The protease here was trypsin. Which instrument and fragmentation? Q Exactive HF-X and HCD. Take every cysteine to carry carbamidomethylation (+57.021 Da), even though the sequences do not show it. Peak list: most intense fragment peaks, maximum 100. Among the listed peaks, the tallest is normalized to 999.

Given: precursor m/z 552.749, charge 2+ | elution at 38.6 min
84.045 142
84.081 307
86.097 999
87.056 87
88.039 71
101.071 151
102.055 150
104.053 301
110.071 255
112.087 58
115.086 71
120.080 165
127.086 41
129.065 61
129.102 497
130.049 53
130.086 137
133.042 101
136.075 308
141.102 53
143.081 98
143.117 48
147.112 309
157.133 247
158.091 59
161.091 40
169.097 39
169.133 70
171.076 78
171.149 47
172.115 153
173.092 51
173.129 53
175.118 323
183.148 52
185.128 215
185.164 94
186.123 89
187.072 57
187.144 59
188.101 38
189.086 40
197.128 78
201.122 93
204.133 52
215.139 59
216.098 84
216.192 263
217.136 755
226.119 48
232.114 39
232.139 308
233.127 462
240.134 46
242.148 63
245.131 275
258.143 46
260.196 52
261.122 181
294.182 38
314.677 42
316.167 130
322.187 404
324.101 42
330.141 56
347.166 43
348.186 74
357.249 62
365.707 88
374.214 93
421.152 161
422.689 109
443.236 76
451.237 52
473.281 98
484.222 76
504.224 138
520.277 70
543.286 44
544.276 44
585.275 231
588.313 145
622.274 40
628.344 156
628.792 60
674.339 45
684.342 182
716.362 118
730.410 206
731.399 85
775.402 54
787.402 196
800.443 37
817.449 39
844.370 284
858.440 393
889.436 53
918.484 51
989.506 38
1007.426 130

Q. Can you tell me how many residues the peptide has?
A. It has 9 residues.

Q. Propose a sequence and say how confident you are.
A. PYCVTHDGR (0.99)

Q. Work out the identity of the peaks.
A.
175.118 y1
232.139 y2
347.166 y3
484.222 y4
585.275 y5
684.342 y6
844.370 y7
422.689 y7++
1007.426 y8
504.224 y8++
261.122 b2
421.152 b3
158.091 y1-NH3
330.141 y3-NH3
233.127 a2
88.039 imm D
110.071 imm H
112.087 imm R-NH3
133.042 imm C(cam)
136.075 imm Y

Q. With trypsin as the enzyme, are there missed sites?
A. There are none.